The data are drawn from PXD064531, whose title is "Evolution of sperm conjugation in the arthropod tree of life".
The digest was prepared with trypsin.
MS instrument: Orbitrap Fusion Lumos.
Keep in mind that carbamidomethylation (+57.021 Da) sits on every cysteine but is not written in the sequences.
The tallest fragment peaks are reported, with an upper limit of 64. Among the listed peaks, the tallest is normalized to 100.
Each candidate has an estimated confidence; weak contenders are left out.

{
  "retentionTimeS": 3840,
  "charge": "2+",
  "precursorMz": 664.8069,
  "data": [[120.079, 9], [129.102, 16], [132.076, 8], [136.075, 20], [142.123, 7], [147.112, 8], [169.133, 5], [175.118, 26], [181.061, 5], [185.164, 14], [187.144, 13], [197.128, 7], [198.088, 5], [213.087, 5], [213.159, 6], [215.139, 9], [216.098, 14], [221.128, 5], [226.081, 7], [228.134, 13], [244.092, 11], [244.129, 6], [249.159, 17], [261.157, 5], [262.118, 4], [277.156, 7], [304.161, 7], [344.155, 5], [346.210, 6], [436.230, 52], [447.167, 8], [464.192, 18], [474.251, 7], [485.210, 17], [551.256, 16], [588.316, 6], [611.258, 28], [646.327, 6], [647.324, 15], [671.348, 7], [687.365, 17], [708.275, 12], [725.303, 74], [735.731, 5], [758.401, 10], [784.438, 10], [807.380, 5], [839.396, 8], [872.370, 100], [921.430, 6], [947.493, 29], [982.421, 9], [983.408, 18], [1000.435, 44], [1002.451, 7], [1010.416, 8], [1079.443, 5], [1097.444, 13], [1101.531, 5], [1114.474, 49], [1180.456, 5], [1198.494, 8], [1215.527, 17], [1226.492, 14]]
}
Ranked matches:
1. LTNQFNFCER (confidence 99%)
Modifications: only the fixed ones | Formula: C57H85N17O18S | Calculated monoisotopic mass: 1327.5979 Da | Matched intensity: 54% | Cleavages seen: 9 of 9 | Stretches of unproven order: none
Interpreted peaks: imm. F 120.079, y1 175.118, a2 187.144, b2-H2O 197.128, int(TN-H2O) 198.088, b2 215.139, int(TN) 216.098, int(FN) 262.118, y2 304.161, int(TNQ) 344.155, y3-NH3 447.167, y3 464.192, y4 611.258, y5-NH3 708.275, y5 725.303, y6 872.370, y7-H2O 982.421, y7-NH3 983.408, y7 1000.435, y8-NH3 1097.444, y8 1114.474, y9-NH3 1198.494, y9 1215.527